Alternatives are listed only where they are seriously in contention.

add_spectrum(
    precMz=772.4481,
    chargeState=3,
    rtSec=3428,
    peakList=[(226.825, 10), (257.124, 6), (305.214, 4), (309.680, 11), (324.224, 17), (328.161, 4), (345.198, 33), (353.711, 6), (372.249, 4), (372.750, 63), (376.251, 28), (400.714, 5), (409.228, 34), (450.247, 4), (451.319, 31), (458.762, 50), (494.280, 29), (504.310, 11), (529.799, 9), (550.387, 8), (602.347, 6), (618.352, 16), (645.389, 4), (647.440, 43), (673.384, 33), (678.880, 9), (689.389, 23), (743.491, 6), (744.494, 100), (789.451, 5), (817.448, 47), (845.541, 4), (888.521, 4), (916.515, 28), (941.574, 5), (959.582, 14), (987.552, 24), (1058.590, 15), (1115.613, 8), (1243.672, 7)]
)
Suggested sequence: [+304.2071]-AQNAQVAAGQLGGTPPVK[+304.2071] (0.99)
Theoretical neutral mass: 2314.3254 Da; Precursor error: -1.3 ppm; Intensity explained: 67%; Cleavages seen: 16 of 17; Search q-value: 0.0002; Precursor neutral mass: 2314.322 Da
Fragment matches: 257.124 [int(AGQ)] | 305.214 [intact tag] | 324.224 [y3++] | 328.161 [int(AAGQ)] | 372.750 [y4++] | 376.251 [b1+] | 451.319 [y1+] | 504.310 [b2+] | 550.387 [y2+] | 618.352 [b3+] | 647.440 [y3+] | 689.389 [b4+] | 744.494 [y4+] | 789.451 [a5+] | 817.448 [b5+] | 845.541 [y5+] | 888.521 [a6+] | 916.515 [b6+] | 941.574 [y7-H2O+] | 959.582 [y7+] | 987.552 [b7+] | 1058.590 [b8+] | 1115.613 [b9+] | 1243.672 [b10+]

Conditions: Digestion was done with trypsin. The measurements were made on Orbitrap Fusion Lumos.